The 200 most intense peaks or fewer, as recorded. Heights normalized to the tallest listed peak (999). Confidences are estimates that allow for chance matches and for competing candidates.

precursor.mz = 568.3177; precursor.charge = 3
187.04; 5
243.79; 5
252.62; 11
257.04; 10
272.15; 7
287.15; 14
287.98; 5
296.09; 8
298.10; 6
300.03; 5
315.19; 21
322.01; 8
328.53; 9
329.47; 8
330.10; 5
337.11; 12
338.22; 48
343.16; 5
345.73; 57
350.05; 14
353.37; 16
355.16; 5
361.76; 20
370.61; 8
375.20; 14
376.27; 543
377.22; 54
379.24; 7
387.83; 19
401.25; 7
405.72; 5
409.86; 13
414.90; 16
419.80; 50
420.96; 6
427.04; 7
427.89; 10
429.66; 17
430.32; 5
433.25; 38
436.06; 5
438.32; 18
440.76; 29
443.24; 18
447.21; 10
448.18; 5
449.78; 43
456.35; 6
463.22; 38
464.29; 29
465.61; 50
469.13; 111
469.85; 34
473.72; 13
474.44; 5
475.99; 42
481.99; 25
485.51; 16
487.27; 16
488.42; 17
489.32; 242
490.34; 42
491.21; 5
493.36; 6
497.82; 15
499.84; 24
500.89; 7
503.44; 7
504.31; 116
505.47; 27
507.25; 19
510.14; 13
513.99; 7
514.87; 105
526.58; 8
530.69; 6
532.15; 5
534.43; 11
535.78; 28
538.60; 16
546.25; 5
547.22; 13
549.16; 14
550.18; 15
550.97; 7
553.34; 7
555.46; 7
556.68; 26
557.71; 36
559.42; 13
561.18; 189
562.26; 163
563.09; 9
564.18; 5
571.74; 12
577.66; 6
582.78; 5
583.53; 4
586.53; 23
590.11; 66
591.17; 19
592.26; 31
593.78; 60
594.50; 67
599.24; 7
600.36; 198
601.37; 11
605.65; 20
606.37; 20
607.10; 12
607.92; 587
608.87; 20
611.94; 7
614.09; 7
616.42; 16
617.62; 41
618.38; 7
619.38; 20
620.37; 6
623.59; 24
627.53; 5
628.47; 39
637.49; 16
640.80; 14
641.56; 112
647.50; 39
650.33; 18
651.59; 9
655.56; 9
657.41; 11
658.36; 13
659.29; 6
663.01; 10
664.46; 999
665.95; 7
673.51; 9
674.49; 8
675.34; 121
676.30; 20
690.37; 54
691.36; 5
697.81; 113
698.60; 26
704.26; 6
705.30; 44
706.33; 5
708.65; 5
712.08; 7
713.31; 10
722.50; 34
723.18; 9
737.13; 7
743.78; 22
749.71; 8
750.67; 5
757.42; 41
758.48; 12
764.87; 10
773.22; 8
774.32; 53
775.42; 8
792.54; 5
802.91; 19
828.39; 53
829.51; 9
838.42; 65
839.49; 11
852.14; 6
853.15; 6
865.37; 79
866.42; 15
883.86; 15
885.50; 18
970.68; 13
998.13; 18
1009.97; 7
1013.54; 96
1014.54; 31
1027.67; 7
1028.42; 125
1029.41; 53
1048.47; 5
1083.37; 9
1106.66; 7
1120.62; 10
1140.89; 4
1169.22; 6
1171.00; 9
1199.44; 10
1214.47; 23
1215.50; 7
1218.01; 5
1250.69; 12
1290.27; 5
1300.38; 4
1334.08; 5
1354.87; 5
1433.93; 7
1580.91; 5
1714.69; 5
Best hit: [+229.1629]-YAQIC[+57.0215]YWIK[+229.1629]
Probability correct: 99%
Alternatives: none
PTMs: a TMT 6/10/11-plex tag on the N-terminus, carbamidomethylation on C5 and a TMT 6/10/11-plex tag on K9; Formula: C76[13C]8H125N15[15N]2O18S; Theoretical neutral mass: 1701.9318 Da; Explained intensity: 48%; Bonds covered: 6 of 8; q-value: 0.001; From protein: Serine protease 23 (PRSS23, O95084); Position in protein: 366-374; Species: Homo sapiens; Order taken from the database: Y1-Q3
Peak annotations:
* 376.27 = y1 +K[+229.1629]
* 489.32 = y2 +I
* 675.34 = y3 +W
* 338.22 = y3++
* 838.42 = y4 +Y
* 419.80 = y4++
* 499.84 = y5++ +C[+57.0215]
* 592.26 = b3 +[+229.1629]-YAQ
* 705.30 = b4 +I
* 865.37 = b5 +C[+57.0215]
* 433.25 = b5++
* 1028.42 = b6 +Y
* 514.87 = b6++
* 1214.47 = b7 +W
* 607.92 = b7++
* 664.46 = b8++ +I
* 377.22 = y1 iso1
* 490.34 = y2 iso1
* 676.30 = y3 iso1
* 706.33 = b4 iso1
* 839.49 = y4 iso1
* 866.42 = b5 iso1
* 1029.41 = b6 iso1
* 1215.50 = b7 iso1

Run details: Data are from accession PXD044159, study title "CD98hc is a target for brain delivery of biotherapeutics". The sample was prepared from Homo sapiens. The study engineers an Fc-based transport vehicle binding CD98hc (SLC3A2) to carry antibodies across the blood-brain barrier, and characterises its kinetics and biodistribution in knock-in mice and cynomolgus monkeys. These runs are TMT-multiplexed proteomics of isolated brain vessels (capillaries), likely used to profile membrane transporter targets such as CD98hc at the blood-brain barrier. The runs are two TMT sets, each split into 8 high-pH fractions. Enzyme: trypsin. Setup: Orbitrap Fusion, CID. The fragment scans are low resolution (about ±0.5 m/z).